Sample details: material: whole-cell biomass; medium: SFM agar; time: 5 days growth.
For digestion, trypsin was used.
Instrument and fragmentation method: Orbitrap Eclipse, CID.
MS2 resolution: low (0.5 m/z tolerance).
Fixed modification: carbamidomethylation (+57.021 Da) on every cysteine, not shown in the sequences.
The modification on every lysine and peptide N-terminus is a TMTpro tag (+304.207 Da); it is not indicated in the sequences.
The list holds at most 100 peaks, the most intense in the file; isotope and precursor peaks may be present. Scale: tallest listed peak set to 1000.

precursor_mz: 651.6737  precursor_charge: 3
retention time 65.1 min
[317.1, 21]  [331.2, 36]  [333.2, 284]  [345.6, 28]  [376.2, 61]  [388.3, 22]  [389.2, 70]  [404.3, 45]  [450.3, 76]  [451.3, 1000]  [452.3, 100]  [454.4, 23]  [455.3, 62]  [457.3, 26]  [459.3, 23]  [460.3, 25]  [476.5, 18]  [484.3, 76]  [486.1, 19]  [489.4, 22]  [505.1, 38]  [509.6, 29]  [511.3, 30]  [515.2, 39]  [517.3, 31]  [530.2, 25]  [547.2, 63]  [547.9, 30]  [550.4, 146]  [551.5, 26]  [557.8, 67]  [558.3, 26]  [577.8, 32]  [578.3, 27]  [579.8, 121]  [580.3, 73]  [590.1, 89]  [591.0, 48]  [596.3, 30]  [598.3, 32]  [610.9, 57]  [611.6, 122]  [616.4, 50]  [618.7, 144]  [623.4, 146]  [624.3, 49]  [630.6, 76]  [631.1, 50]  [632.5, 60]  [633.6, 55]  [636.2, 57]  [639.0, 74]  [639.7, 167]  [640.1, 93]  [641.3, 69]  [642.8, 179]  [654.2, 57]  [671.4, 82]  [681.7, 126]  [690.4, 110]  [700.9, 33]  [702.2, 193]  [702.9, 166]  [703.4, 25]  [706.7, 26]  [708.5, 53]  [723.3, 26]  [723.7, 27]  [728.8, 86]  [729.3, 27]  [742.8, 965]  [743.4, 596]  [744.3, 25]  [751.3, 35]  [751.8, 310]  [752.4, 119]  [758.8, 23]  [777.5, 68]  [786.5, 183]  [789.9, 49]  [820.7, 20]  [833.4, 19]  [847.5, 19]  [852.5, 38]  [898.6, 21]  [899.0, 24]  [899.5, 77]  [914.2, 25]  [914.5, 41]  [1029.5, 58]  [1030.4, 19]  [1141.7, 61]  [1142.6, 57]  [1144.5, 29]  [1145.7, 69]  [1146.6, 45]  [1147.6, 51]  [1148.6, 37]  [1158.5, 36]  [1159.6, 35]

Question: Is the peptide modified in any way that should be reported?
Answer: No modifications to list.

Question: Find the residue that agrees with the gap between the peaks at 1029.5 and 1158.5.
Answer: It works out to 129.0, which fits glutamate (E) (residue mass 129.0).

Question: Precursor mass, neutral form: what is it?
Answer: First m/z − 1.00728, then × 3: 1951.999 Da.

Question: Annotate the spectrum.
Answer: [(451.3, "y1"), (550.4, "y2"), (708.5, "y4"), (914.5, "b5"), (1029.5, "b6"), (1158.5, "b7"), (579.8, "b7^2"), (623.4, "b8^2"), (702.2, "b10^2"), (751.8, "b11^2"), (690.4, "y4-H2O"), (642.8, "b9-H2O^2"), (742.8, "b11-H2O^2"), (452.3, "y1 iso1"), (551.5, "y2 iso1"), (1030.4, "b6 iso1")]

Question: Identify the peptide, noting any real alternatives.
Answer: DFSPYDESGTVK (prob. 0.99)